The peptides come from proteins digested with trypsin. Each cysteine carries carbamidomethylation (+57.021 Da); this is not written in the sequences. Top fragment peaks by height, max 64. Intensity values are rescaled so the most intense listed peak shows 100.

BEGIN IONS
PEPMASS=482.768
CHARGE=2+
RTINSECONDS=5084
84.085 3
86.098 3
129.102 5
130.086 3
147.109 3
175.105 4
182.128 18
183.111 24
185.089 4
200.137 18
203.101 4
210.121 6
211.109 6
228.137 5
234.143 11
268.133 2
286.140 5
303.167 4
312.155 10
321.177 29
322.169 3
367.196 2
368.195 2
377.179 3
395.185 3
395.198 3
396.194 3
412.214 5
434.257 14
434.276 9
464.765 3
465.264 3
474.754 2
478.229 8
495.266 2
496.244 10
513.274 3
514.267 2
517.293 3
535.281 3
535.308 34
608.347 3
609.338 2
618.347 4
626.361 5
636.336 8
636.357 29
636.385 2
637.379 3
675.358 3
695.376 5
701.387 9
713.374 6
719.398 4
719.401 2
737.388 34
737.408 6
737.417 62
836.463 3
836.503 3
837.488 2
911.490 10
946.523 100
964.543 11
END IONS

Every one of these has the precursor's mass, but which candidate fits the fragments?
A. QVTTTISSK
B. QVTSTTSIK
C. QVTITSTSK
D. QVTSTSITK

A, namely QVTTTISSK.

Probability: 0.99
Identified fragments: 86.098 [imm L/I], 129.102 [y1-18], 130.086 [y1-17], 200.137 [a2], 210.121 [b2-18], 211.109 [b2-17], 228.137 [b2], 234.143 [y2], 303.167 [y3-18], 312.155 [b3-17], 321.177 [y3], 412.214 [b4-18], 434.257 [y4], 513.274 [b5-18], 517.293 [y5-18], 535.308 [y5], 618.347 [y6-18], 626.361 [b6-18], 636.357 [y6], 713.374 [b7-18], 719.398 [y7-18], 737.408 [y7], 836.463 [y8]